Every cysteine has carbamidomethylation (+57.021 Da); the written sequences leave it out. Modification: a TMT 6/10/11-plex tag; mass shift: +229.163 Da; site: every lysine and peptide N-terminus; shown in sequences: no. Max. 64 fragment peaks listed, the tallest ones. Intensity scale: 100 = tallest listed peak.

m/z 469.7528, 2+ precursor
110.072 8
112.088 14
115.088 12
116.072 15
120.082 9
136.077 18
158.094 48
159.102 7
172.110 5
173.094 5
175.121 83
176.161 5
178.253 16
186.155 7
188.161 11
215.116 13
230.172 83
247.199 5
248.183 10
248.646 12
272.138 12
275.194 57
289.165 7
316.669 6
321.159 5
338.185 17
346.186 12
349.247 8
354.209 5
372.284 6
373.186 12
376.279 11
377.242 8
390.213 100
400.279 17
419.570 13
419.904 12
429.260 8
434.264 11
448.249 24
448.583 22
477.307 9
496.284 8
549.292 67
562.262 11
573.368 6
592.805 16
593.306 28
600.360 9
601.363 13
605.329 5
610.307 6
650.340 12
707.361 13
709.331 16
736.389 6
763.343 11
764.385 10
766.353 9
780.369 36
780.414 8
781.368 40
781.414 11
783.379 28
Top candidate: FGDTGGR (99%)
Modifications: only the fixed ones | Molecular formula: C37[13C]4H64N11[15N]O13 | Error: +9.6 ppm | Matched intensity: 46% | Source protein: LiaI-LiaF-like transmembrane region domain-containing protein (Dhaf_1234, B8G176) | Measured neutral mass: 937.491 Da
Peaks accounted for:
ion	m/z
R-17 immonium	112.088
F immonium	120.082
y1-17	158.094
y1	175.121
y2-17	215.116
whole tag	230.172
y3-17	272.138
y3	289.165
a1	349.247
y4-17	373.186
b1	377.242
y4	390.213
b2	434.264
b3	549.292
y6	562.262
b4	650.340
b5	707.361
a6	736.389
b6	764.385

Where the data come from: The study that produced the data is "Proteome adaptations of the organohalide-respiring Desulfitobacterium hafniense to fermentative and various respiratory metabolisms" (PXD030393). Derived from Desulfitobacterium hafniense DCB-2. Conditions of this sample: strain: DCB-2; material: cells; extract: OFF-Gel peptide fraction; fraction: 07. Protein digestion was performed with trypsin. Acquisition: HCD on Orbitrap Fusion Lumos.